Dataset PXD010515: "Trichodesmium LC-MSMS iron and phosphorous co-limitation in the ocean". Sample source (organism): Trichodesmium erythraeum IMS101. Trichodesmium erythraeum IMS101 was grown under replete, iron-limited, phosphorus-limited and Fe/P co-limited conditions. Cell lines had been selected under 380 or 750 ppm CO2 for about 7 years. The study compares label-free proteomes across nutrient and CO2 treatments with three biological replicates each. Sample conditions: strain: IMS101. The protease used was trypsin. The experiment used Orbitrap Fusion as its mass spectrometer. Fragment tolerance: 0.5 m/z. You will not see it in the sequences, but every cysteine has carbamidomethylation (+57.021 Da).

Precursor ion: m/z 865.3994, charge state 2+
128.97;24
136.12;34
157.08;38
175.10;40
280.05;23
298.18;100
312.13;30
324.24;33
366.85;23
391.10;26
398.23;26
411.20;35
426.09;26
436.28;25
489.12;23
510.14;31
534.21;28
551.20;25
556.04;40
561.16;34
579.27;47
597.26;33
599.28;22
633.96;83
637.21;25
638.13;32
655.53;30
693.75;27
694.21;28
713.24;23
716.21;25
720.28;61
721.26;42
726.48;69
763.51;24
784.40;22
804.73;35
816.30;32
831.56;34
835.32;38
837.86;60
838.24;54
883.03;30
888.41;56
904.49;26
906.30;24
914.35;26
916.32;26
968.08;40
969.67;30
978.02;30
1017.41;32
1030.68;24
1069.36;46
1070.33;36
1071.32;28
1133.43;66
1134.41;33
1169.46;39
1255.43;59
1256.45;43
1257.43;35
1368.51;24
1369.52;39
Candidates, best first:
#1 SPLLSVYADM(ox)SNTCR, probability 99%
Modified residues: oxidation on M10 | Bonds covered: 8 of 14 | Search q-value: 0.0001 | From protein: Phytoene dehydrogenase (Tery_4011, Q10XJ3) | Protein positions: 325-339 | Taxon: Trichodesmium erythraeum | Order taken from the database: S1-L3, S5-V6, Y7-A8, S11-N12, T13-C14
Peak labels: 136.12: immonium Y, 157.08: a2 or y1-H2O, 175.10: y1, 280.05: b3-H2O, 298.18: b3, 411.20: b4, 436.28: y3, 579.27: b6-H2O, 597.26: b6, 637.21: y5, 784.40: y6, 831.56: b8, 1133.43: y9, 1134.41: y9 13C